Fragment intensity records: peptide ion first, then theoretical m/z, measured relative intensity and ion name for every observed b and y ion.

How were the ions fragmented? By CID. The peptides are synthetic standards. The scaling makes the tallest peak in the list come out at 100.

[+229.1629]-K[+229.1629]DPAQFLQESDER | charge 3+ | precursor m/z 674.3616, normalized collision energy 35
294.2177 / 2 [b1²⁺]
304.1616 / 26 [y2]
351.7312 / 71 [b2²⁺]
435.7761 / 3 [b4²⁺]
499.8054 / 11 [b5²⁺]
506.2205 / 3 [y4]
573.3396 / 14 [b6²⁺]
587.4281 / 1 [b1]
629.8817 / 7 [b7²⁺]
635.2631 / 2 [y5]
693.9109 / 6 [b8²⁺]
702.4550 / 11 [b2]
758.4322 / 13 [b9²⁺]
763.3217 / 3 [y6]
801.9482 / 3 [b10²⁺]
859.4617 / 100 [b11²⁺]
870.5449 / 2 [b4]
876.4058 / 3 [y7]
923.9830 / 8 [b12²⁺]
998.6035 / 2 [b5]
1023.4742 / 3 [y8]
1145.6719 / 1 [b6]
1151.5327 / 1 [y9]
1258.7560 / 1 [b7]
1319.6227 / 23 [y11]

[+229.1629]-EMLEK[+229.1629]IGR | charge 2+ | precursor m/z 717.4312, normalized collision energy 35
345.2245 / 23 [y3]
351.7448 / 2 [y4²⁺]
359.2128 / 3 [b1]
416.2661 / 3 [y5²⁺]
472.8082 / 69 [y6²⁺]
490.2533 / 3 [b2]
538.3284 / 6 [y7²⁺]
545.3226 / 3 [b5²⁺]
601.8646 / 6 [b6²⁺]
603.3373 / 10 [b3]
630.3753 / 9 [b7²⁺]
702.4824 / 39 [y4]
732.3799 / 3 [b4]
831.5250 / 4 [y5]
944.6090 / 100 [y6]
1089.6378 / 21 [b5]
1259.7434 / 23 [b7]

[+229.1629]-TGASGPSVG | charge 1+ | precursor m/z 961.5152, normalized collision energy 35
331.2179 / 6 [b1]
359.1925 / 1 [y4]
388.2393 / 12 [b2]
459.2765 / 29 [b3]
503.2460 / 1 [y6]
546.3085 / 37 [b4]
603.3300 / 42 [b5]
631.3046 / 2 [y8]
700.3827 / 4 [b6]
787.4147 / 49 [b7]
886.4832 / 100 [b8]

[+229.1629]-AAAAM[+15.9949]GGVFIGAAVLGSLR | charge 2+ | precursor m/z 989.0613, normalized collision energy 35
372.2444 / 25 [b2]
443.2816 / 50 [b3]
514.3187 / 50 [b4]
843.5047 / 100 [y9]
874.4654 / 50 [b8]
1103.6571 / 75 [y11]
1134.6179 / 50 [b10]
1316.7686 / 50 [y14]

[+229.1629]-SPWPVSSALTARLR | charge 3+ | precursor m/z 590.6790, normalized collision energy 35
175.1190 / 6 [y1]
258.1743 / 2 [y4²⁺]
288.2030 / 7 [y2]
308.6981 / 2 [y5²⁺]
317.2022 / 23 [b1]
365.2401 / 7 [y6²⁺]
400.7587 / 4 [y7²⁺]
414.2550 / 3 [b2]
444.3041 / 10 [y3]
487.7907 / 9 [y9²⁺]
515.3412 / 8 [y4]
537.3250 / 6 [y10²⁺]
600.3343 / 85 [b3]
616.3889 / 16 [y5]
678.8909 / 7 [y12²⁺]
697.3871 / 5 [b4]
727.4174 / 100 [y13²⁺]
729.4730 / 16 [y6]
741.9169 / 49 [b12²⁺]
796.4555 / 14 [b5]
798.4590 / 48 [b13²⁺]
800.5101 / 9 [y7]
883.4875 / 5 [b6]
887.5421 / 6 [y8]
970.5195 / 2 [b7]
974.5742 / 10 [y9]
1041.5566 / 5 [b8]
1073.6426 / 2 [y10]
1154.6407 / 4 [b9]
1170.6953 / 5 [y11]

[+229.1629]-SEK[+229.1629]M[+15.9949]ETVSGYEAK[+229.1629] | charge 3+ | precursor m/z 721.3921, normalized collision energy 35
288.6814 / 1 [y3²⁺]
317.2022 / 6 [b1]
370.2130 / 1 [y4²⁺]
376.2757 / 32 [y1]
402.2550 / 13 [b3²⁺]
446.2448 / 25 [b2]
447.3128 / 72 [y2]
475.7727 / 10 [b4²⁺]
540.2940 / 48 [b5²⁺]
576.3555 / 61 [y3]
590.8178 / 54 [b6²⁺]
606.8191 / 18 [y9²⁺]
640.3521 / 72 [b7²⁺]
680.3368 / 27 [y10²⁺]
683.8680 / 51 [b8²⁺]
712.3788 / 82 [b9²⁺]
739.4188 / 34 [y4]
793.9105 / 32 [b10²⁺]
796.4402 / 59 [y5]
803.5027 / 3 [b3]
858.4318 / 100 [b11²⁺]
883.4723 / 99 [y6]
893.9503 / 34 [b12²⁺]
923.4871 / 13 [y12²⁺]
950.5381 / 3 [b4]
982.5406 / 21 [y7]
1079.5807 / 3 [b5]
1083.5884 / 30 [y8]
1180.6284 / 1 [b6]
1212.6310 / 14 [y9]
1279.6968 / 3 [b7]
1359.6664 / 1 [y10]

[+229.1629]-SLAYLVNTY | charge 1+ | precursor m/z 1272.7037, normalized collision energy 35
430.2863 / 10 [b2]
501.3234 / 31 [b3]
664.3867 / 64 [b4]
777.4708 / 96 [b5]
876.5392 / 100 [b6]
990.5822 / 54 [b7]
1091.6299 / 43 [b8]

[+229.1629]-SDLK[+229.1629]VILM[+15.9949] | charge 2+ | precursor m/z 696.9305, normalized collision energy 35
279.1373 / 2 [y2]
317.2022 / 2 [b1]
432.2292 / 20 [b2]
451.7892 / 9 [b4²⁺]
501.3234 / 30 [b5²⁺]
545.3132 / 2 [b3]
557.8654 / 86 [b6²⁺]
614.4075 / 100 [b7²⁺]
848.5477 / 2 [y5]
902.5712 / 3 [b4]
961.6317 / 13 [y6]
1001.6395 / 4 [b5]
1076.6587 / 2 [y7]
1114.7236 / 6 [b6]
1227.8077 / 2 [b7]

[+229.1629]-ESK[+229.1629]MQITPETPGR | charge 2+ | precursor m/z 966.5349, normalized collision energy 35
328.6718 / 2 [y6²⁺]
329.1932 / 14 [y3]
359.2128 / 11 [b1]
430.2408 / 53 [y4]
446.2448 / 5 [b2]
499.7669 / 1 [y9²⁺]
559.2834 / 2 [y5]
565.2872 / 1 [y10²⁺]
588.3466 / 9 [b6²⁺]
638.8704 / 17 [b7²⁺]
656.3362 / 72 [y6]
687.3968 / 2 [b8²⁺]
743.9161 / 7 [y11²⁺]
751.9181 / 16 [b9²⁺]
757.3839 / 35 [y7]
787.4321 / 100 [y12²⁺]
802.4419 / 23 [b10²⁺]
803.5027 / 24 [b3]
850.9683 / 3 [b11²⁺]
870.4680 / 20 [y8]
879.4791 / 24 [b12²⁺]
934.5432 / 56 [b4]
998.5266 / 18 [y9]
1062.6018 / 43 [b5]
1129.5670 / 19 [y10]
1175.6858 / 50 [b6]
1276.7335 / 64 [b7]
1373.7863 / 3 [b8]
1486.8250 / 4 [y11]
1502.8289 / 48 [b9]
1573.8569 / 11 [y12]
1603.8766 / 16 [b10]
1757.9508 / 11 [b12]

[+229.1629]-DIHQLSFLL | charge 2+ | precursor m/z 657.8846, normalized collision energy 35
245.1860 / 1 [y2]
345.1971 / 3 [b1]
362.2030 / 14 [b4²⁺]
418.7450 / 25 [b5²⁺]
458.2812 / 1 [b2]
462.2610 / 22 [b6²⁺]
479.2864 / 1 [y4]
535.7952 / 43 [b7²⁺]
592.3705 / 100 [y5]
595.3401 / 9 [b3]
720.4291 / 1 [y6]
723.3987 / 6 [b4]
836.4828 / 10 [b5]
923.5148 / 4 [b6]
970.5720 / 1 [y8]
1070.5833 / 1 [b7]

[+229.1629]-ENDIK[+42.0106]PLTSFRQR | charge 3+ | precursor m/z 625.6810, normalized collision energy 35
230.1430 / 7 [y3²⁺]
303.1775 / 3 [y2]
347.1932 / 1 [y5²⁺]
359.2128 / 6 [b1]
397.7170 / 3 [y6²⁺]
436.2398 / 4 [b5²⁺]
454.2591 / 1 [y7²⁺]
459.2786 / 1 [y3]
473.2557 / 7 [b2]
484.7661 / 2 [b6²⁺]
502.7854 / 16 [y8²⁺]
541.3082 / 1 [b7²⁺]
588.2827 / 92 [b3]
591.8320 / 2 [b8²⁺]
606.3470 / 7 [y4]
635.3480 / 5 [b9²⁺]
644.3802 / 100 [y10²⁺]
693.3791 / 9 [y5]
701.3668 / 24 [b4]
758.9152 / 19 [y12²⁺]
786.9328 / 14 [b11²⁺]
794.4268 / 5 [y6]
850.9621 / 22 [b12²⁺]
871.4723 / 30 [b5]
1004.5636 / 12 [y8]
1081.6091 / 1 [b7]

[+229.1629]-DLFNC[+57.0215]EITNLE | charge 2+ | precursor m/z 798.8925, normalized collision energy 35
261.1445 / 7 [y2]
458.2812 / 7 [b2]
476.2351 / 21 [y4]
605.3496 / 14 [b3]
719.3926 / 14 [b4]
879.4232 / 14 [b5]
992.4354 / 7 [y8]
1008.4658 / 29 [b6]
1121.5498 / 100 [b7]
1222.5975 / 21 [b8]
1336.6405 / 21 [b9]

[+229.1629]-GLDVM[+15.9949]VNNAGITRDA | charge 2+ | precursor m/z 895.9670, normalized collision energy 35
515.3027 / 58 [b3]
515.7675 / 8 [y10²⁺]
614.3711 / 8 [b4]
761.4065 / 8 [b5]
793.9297 / 8 [b13²⁺]
851.4432 / 100 [b14²⁺]
860.4749 / 17 [b6]
1276.6315 / 25 [y12]

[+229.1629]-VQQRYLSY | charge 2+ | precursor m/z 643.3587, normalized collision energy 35
182.0812 / 2 [y1]
269.1132 / 25 [y2]
329.2386 / 29 [b1]
371.2321 / 56 [b4²⁺]
382.1973 / 1 [y3]
452.7637 / 45 [b5²⁺]
457.2972 / 34 [b2]
479.2431 / 3 [y7²⁺]
509.3058 / 67 [b6²⁺]
545.2606 / 6 [y4]
552.8218 / 100 [b7²⁺]
585.3558 / 18 [b3]
701.3617 / 8 [y5]
741.4569 / 12 [b4]
829.4203 / 13 [y6]
904.5202 / 3 [b5]
957.4789 / 57 [y7]
1017.6043 / 9 [b6]
1104.6364 / 3 [b7]